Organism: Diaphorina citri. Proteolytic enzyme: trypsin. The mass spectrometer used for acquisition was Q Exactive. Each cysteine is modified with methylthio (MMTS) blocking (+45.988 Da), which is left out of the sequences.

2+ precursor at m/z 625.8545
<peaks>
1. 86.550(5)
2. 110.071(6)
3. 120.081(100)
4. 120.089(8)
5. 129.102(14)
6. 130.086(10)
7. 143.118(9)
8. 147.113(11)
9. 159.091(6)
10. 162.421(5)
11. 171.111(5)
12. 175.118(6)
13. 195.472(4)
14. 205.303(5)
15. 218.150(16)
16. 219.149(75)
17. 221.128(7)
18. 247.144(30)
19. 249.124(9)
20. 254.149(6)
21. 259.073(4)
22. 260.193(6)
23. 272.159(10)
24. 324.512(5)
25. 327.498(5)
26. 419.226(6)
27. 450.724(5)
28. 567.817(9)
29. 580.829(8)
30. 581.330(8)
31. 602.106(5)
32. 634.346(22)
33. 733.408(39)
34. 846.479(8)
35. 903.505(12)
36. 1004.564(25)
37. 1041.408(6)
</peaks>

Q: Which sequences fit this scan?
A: VFTGIVSDTIAK (very high, 99%)

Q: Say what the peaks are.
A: y1 at 147.113 | y2 at 218.150 | y6 at 634.346 | y7 at 733.408 | y9 at 903.505 | y10 at 1004.564 | b2 at 247.144 | y1-H2O at 129.102 | y1-NH3 at 130.086 | a2 at 219.149 | GI-CO internal at 143.118 | GI internal at 171.111 | FT-CO internal at 221.128 | FT internal at 249.124 | TGI-H2O internal at 254.149 | TGI internal at 272.159 | FTGI internal at 419.226 | imm(F) at 120.081